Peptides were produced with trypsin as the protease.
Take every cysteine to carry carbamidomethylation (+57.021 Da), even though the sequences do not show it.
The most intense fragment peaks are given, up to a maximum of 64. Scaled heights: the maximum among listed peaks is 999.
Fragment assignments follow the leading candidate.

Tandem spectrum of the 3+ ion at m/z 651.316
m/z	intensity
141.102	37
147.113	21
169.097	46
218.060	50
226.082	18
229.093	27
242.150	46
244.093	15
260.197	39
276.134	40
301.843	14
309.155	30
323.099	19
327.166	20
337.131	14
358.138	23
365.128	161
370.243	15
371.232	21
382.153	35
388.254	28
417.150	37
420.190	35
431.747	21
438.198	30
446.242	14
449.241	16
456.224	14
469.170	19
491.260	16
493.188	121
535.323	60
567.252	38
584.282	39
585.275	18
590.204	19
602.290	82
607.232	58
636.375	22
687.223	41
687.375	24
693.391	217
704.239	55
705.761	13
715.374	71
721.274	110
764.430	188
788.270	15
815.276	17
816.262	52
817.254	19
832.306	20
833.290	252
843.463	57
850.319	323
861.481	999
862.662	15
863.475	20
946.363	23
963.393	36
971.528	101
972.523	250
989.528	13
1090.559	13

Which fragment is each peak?
mz,ion
861.48,y8
850.32,b7
833.29,b7-NH3
972.52,y9-NH3
693.39,y6
764.43,y7
365.13,b3
493.19,b4
721.27,b6
971.53,y9-H2O
602.29,int(PAGTFQ)
535.32,y4
607.23,b5
843.46,y8-H2O
704.24,b6-NH3
218.06,b2
169.10,int(PA)
242.15,int(IQ)
276.13,int(FQ)
260.20,y2
141.10,int(PA-CO)
963.39,b8
388.25,y3
229.09,int(NN)
358.14,int(NNE)
946.36,b8-NH3
636.38,y5
147.11,y1
371.23,y3-NH3
327.17,int(PAGT)
832.31,b7-H2O
590.20,b5-NH3
226.08,int(NE-H2O)
244.09,int(NE)
370.24,y3-H2O
337.13,a3
989.53,y9

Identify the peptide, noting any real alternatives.
1. CGFQNNEIQPAGTFQLK [firm]